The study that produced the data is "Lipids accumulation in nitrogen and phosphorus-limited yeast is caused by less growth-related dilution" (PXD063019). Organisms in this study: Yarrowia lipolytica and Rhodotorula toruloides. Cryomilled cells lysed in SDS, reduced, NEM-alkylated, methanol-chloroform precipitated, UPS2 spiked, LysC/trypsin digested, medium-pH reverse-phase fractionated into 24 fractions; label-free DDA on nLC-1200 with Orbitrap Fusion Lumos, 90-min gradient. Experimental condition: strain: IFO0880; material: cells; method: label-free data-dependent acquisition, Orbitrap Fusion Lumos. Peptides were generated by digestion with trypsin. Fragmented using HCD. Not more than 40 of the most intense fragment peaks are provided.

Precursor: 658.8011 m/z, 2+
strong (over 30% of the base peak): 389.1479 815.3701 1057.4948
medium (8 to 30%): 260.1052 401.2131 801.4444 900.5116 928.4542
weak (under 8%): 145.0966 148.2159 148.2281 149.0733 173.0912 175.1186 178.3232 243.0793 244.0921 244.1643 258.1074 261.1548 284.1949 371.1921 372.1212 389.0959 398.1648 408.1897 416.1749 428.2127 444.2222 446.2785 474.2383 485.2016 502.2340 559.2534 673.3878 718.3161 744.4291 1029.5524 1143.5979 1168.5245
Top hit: MQELPAMDPER, probability 99%
Modifications: none
Monoisotopic mass: 1315.5901 Da
Error: -1.8 ppm
Intensity explained: 70%
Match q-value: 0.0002
Protein's organism: Rhodotorula toruloides
Peak identities:
- y1, 175.12
- b2-NH3, 243.08
- internal QE, 258.11
- b2, 260.11
- internal QEL, 371.19
- b3-NH3, 372.12
- b3, 389.15
- y3, 401.21
- y7²⁺, 408.19
- a4, 474.24
- b4-NH3, 485.20
- b4, 502.23
- y6, 718.32
- y7, 815.37
- y8, 928.45
- y9, 1057.49
- y10-NH3, 1168.52